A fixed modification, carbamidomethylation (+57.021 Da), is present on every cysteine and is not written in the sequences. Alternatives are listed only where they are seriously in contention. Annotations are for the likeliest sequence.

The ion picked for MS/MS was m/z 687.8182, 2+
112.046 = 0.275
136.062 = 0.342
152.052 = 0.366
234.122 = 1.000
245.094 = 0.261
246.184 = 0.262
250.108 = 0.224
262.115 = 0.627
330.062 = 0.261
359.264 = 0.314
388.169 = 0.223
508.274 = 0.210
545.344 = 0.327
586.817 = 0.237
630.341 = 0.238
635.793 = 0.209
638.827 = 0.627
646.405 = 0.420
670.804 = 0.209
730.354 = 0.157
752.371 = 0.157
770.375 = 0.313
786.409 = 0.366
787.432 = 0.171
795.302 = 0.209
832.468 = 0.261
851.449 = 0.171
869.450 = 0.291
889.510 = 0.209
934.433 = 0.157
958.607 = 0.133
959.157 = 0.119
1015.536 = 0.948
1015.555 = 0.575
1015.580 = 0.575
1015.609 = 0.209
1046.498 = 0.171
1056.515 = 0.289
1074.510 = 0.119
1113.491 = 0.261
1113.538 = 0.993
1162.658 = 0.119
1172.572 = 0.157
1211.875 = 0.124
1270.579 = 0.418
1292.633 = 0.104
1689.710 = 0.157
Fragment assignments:
y2	246.184
y3	359.264
y4	545.344
y5	646.405
y6	832.468
y7	889.510
y9	1113.491
b2	262.115
y9-H3PO4	1015.536
y9-H3PO4²⁺	508.274
b2-NH3	245.094
b4-H3PO4	388.169
a2	234.122
p-H3PO4²⁺	638.827
Proposed peptide: NFGS[+79.9663]GWTWLVK (confidence 0.98)
Mods: phosphorylation on S4; Elemental formula: C63H88N15O18P; Mass error: +3.6 ppm; Bonds covered: 7 of 10; Organism: Escherichia coli; Observed mass: 1373.622 Da; Order taken from the database: N1-F2, G3-S4, V10-K11

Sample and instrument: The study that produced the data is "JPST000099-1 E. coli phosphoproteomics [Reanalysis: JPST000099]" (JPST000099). In terms of species, the sample is from Escherichia coli. Sample details: extract: phosphopeptide enrichment. Proteins were digested with trypsin. Run on TripleTOF 5600.